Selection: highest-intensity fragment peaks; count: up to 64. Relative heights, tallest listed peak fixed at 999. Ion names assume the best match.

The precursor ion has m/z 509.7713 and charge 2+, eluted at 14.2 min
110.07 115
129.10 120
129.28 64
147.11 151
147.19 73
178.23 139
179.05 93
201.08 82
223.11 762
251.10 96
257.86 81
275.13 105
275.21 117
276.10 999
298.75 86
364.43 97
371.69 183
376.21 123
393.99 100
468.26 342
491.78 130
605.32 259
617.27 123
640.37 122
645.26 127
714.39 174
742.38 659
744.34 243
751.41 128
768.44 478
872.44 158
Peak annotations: 110.07 -> immonium H; 129.10 -> y1-H2O; 147.11 -> y1; 223.11 -> a2; 251.10 -> b2; 275.21 -> y2; 376.21 -> y6-NH3++; 617.27 -> a5; 640.37 -> y5; 645.26 -> b5; 744.34 -> b6; 751.41 -> y6-NH3; 768.44 -> y6; 872.44 -> b7
Leading candidate: SYQEHVKK
Reliability: 98%
Molecular formula: C45H71N13O14; Share of listed intensity explained: 44%; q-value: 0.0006; Protein match: Guanylate-binding protein 2 (Gbp2, Q9Z0E6); Residues whose order the peaks leave open: S1-Y2, E4-H5

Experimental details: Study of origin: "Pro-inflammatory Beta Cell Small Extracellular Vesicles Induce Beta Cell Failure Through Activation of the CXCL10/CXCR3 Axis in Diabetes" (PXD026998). Source organism: Mus musculus. Sample conditions: strain: MIN6; material: small extracellular vesicles from beta cells; treatment: pro-inflammatory cytokines. The proteins underwent trypsin digestion. Acquired on Orbitrap Fusion Lumos with HCD.